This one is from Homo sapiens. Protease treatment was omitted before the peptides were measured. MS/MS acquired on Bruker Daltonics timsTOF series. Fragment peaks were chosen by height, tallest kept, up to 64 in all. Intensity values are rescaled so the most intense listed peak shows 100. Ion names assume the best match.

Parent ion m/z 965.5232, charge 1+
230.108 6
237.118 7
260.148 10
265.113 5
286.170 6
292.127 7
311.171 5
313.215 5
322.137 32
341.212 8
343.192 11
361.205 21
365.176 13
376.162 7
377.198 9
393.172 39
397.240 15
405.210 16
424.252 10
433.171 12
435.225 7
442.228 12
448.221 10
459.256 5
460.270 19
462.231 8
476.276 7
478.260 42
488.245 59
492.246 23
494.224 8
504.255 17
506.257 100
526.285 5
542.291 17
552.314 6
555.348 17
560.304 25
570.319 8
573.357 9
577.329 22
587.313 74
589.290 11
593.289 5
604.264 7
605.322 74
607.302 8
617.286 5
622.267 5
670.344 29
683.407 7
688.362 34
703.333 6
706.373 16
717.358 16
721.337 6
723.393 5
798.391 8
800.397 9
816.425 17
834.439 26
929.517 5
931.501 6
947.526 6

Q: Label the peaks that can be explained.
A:
361.205	y3
460.270	y4
573.357	y5
265.113	b2
322.137	b3
393.172	b4
506.257	b5
605.322	b6
706.373	b7
834.439	b8
343.192	y3-H2O
555.348	y5-H2O
683.407	y7-H2O
488.245	b5-H2O
587.313	b6-H2O
688.362	b7-H2O
816.425	b8-H2O
237.118	a2
365.176	a4
478.260	a5
577.329	a6
947.526	precursor-H2O
230.108	int(TQ)
292.127	int(YGA)
341.212	int(GALV)
405.210	int(YGAL)

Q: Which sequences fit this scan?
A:
1. TYGALVTQL - confident

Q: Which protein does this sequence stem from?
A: Trafficking protein particle complex subunit 3 (TRAPPC3, O43617), residues 22 to 30.

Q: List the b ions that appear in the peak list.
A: b2, b3, b4, b5, b6, b7 and b8.